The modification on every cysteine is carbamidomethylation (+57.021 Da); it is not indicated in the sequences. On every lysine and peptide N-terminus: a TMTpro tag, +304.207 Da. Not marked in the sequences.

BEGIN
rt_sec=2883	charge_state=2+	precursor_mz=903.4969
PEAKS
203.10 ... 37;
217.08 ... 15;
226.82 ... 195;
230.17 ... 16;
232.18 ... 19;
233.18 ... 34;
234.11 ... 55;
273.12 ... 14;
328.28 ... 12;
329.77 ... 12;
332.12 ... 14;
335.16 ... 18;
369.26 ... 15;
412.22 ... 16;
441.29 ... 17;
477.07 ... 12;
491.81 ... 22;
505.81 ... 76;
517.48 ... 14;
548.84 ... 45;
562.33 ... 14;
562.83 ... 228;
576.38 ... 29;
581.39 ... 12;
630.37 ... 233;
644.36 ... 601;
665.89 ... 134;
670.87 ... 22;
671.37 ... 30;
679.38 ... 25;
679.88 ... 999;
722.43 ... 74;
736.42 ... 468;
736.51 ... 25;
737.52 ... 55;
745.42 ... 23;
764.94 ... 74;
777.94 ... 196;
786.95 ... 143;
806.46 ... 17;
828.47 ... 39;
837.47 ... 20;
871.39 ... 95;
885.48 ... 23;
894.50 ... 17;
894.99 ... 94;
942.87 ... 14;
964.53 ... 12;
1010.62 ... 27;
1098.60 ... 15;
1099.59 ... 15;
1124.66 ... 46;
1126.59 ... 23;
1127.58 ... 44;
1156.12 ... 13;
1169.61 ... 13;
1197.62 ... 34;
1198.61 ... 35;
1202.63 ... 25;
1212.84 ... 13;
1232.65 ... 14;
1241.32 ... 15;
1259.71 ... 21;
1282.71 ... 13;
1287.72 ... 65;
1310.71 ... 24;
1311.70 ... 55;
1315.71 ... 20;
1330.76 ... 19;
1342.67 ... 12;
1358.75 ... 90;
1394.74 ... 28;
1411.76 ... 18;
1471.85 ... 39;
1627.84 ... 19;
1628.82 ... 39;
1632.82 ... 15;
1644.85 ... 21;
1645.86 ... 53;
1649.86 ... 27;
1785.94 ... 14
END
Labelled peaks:
mz,ion
234.11,y2 +TN
335.16,y3 +T
737.52,b1 +K
1010.62,b4 +GSE
1124.66,b5 +N
562.83,b5 2+
1287.72,b6 +Y
644.36,b6 2+
1358.75,b7 +A
679.88,b7 2+
1471.85,b8 +L
736.42,b8 2+
786.95,b9 2+ +T
837.47,b10 2+ +T
217.08,y2-NH3
670.87,b7-H2O 2+
671.37,b7-NH3 2+
777.94,b9-H2O 2+
828.47,b10-H2O 2+
1330.76,a7
894.50,parent-H2O 2+
894.99,parent-NH3 2+
203.10,internal-TT
Top candidate: KGSENYALTTN (99%)
Formula: C66[13C]14H130N16[15N]4O26 | Explained intensity: 63% | Bond coverage: 8 of 10 | Neutral mass: 1804.979 Da | Cleavage: one end was not made by the enzyme | Order taken from the database: G2-E4

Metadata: The proteins were cleaved with trypsin. MS/MS acquired on Orbitrap Fusion Lumos.